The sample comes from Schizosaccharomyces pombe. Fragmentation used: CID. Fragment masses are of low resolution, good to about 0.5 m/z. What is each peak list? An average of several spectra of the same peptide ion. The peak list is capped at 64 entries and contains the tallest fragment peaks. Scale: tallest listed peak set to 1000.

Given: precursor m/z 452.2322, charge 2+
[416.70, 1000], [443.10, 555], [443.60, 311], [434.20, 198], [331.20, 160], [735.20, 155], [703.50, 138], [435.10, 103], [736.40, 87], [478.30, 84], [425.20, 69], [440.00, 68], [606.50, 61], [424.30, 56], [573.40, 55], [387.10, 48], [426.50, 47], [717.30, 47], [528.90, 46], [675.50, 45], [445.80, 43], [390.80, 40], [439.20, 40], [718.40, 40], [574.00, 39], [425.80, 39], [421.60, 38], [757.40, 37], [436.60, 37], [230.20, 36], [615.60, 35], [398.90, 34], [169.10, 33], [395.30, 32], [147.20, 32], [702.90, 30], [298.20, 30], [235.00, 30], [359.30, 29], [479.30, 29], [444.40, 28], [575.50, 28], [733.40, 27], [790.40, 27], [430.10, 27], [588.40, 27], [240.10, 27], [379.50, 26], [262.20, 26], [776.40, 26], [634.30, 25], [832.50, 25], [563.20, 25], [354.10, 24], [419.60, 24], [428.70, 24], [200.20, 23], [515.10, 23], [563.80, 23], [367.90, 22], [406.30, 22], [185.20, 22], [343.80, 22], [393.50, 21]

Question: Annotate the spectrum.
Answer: y1 at 147.20 | y3 at 331.20 | y4 at 478.30 | y5 at 606.50 | y6 at 735.20 | y7 at 832.50 | y7²⁺ at 416.70 | b2 at 169.10 | b3 at 298.20 | b5 at 573.40 | b7 at 757.40 | y5-H2O at 588.40 | precursor-H2O²⁺ at 443.10 | y4 13C at 479.30

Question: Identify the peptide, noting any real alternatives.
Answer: APEQFPSK
Confidence: confident

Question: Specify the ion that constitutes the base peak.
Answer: m/z 416.70 is labelled y7²⁺, which refers to the last 7 residues (PEQFPSK), charge 2+.

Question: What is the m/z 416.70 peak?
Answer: The peak at m/z 416.70 comes from y7²⁺, that is, the last 7 residues (PEQFPSK), charge 2+.

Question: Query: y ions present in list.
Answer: y1, y3, y4, y5, y6 and y7.